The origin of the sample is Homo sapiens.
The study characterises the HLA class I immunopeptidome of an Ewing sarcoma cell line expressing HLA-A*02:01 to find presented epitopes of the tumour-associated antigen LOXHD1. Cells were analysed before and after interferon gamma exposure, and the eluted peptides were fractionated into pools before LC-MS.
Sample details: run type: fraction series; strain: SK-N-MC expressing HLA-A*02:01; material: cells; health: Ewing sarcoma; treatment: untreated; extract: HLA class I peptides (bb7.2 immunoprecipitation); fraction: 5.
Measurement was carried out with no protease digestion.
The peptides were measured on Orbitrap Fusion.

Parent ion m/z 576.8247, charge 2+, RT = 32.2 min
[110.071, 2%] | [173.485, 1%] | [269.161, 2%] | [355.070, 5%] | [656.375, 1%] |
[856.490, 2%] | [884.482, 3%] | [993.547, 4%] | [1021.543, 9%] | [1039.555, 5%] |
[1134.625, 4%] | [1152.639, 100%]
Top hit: RLEEKVEHL
Estimated confidence: strong
PTMs: none
Precursor mass error: +4.3 ppm
Matched intensity: 89%
Bond coverage: 3 of 8
Protein: Large ribosomal subunit protein mL42 (MRPL42, Q9Y6G3)
Location: 95-103
Observed mass: 1151.635 Da
Identified fragments: 269.161 y2; 656.375 b5; 884.482 b7; 1021.543 b8; 856.490 a7; 993.547 a8; 1152.639 precursor; 110.071 imm. H